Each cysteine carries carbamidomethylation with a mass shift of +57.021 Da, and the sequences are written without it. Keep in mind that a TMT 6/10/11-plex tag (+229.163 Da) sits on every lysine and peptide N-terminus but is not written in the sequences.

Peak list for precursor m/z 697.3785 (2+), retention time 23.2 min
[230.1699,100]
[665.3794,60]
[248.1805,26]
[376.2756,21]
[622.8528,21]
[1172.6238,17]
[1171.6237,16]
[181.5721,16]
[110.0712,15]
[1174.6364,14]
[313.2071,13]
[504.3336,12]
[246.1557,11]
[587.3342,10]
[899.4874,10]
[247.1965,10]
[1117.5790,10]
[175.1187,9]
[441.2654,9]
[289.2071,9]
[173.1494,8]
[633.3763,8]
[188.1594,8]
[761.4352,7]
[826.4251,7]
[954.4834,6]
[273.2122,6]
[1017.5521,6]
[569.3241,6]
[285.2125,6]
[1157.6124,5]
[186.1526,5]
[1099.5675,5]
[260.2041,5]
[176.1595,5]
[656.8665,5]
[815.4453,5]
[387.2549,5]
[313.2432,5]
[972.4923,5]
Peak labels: y1 +K (376.2756), y2 +Q (504.3336), y3 +E (633.3763), y4 +Q (761.4352), y6 +QQ (1017.5521), b2-CH4SO (441.2654), b3-CH4SO (569.3241), b5-CH4SO (826.4251), b6-CH4SO (954.4834), prec-CH4SO++ (665.3794), intact tag (230.1699)
ID: M(+15.99)QQQEQK
Estimated probability: 90%
Elemental formula: C52[13C]8H102N14[15N]2O19S
Precursor error: -0.9 ppm
Matched intensity: 46%
Backbone bonds with an ion: 5 of 6
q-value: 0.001
Species: Mus musculus

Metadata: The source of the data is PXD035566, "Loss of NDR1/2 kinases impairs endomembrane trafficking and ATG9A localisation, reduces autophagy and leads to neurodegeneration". The biological material was derived from Mus musculus. The protease here was trypsin. Peptides were fragmented with HCD and the spectra were recorded on Orbitrap Eclipse.